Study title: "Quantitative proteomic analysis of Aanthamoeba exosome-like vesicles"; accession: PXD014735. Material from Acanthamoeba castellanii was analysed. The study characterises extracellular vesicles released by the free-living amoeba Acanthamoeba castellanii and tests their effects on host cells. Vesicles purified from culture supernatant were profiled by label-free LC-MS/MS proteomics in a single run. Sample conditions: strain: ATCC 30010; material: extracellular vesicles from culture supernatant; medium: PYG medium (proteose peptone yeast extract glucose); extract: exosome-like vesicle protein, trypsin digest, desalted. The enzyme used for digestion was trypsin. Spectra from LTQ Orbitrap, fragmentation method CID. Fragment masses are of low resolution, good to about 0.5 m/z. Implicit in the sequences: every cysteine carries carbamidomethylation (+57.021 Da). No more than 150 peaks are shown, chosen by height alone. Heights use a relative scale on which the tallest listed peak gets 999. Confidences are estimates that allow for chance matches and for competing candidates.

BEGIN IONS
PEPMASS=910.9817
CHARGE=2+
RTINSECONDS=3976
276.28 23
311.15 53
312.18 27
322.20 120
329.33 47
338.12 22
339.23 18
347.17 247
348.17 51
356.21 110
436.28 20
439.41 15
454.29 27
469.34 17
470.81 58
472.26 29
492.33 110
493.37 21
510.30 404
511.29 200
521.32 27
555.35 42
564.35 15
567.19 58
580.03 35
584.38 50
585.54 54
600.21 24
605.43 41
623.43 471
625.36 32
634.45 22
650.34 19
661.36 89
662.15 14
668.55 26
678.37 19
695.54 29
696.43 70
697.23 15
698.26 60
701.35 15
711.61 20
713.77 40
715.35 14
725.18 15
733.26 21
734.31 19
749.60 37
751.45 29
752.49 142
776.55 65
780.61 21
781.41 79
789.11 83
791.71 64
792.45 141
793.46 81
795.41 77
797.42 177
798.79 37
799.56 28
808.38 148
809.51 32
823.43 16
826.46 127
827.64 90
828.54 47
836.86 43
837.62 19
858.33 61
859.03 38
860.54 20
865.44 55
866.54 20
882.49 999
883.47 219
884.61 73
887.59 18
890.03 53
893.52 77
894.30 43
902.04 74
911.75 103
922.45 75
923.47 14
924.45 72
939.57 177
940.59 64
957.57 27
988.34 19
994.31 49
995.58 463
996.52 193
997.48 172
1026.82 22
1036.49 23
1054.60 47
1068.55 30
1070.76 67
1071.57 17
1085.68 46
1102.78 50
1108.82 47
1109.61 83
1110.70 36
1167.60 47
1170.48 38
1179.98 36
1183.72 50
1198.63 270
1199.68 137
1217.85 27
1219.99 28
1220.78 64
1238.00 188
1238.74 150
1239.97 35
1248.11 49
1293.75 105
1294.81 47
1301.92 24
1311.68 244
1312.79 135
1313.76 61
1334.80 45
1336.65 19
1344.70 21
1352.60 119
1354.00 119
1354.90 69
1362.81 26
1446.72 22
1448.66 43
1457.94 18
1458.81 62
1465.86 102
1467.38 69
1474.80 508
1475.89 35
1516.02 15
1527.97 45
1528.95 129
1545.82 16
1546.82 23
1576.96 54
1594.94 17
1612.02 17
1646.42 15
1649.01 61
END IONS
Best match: INQLDELIMQLYATR
ID confidence: low, 50%
Competing matches: INQLDELLMQLYATR (low, 50%)
Observed mass: 1819.949 Da
Matched peaks under the best match: 882.49 [y7], 1474.80 [b12], 623.43 [y5], 995.58 [y8], 510.30 [y4], 1198.63 [b10], 347.17 [y3], 1311.68 [b11], 883.47 [y7 M+1], 996.52 [y8 M+1], 939.57 [b8], 797.42 [y13 2+], 808.38 [b7-H2O], 1199.68 [b10 M+1], 1312.79 [b11 M+1], 826.46 [b7], 1352.60 [y11], 492.33 [y4-H2O], 356.21 [b3], 1293.75 [b11-H2O], 1465.86 [y12], 922.45 [b8-NH3], 696.43 [b6-NH3], 940.59 [b8 M+1], 865.44 [y7-NH3], 584.38 [b5], 1334.80 [y11-H2O], 605.43 [y5-H2O], 1475.89 [b12 M+1], 751.45 [y6], 276.28 [y2], 338.12 [b3-H2O], 866.54 [y7-NH3 M+1], 469.34 [b4], 1545.82 [b13], 697.23 [b6-NH3 M+1], 923.47 [b8-NH3 M+1]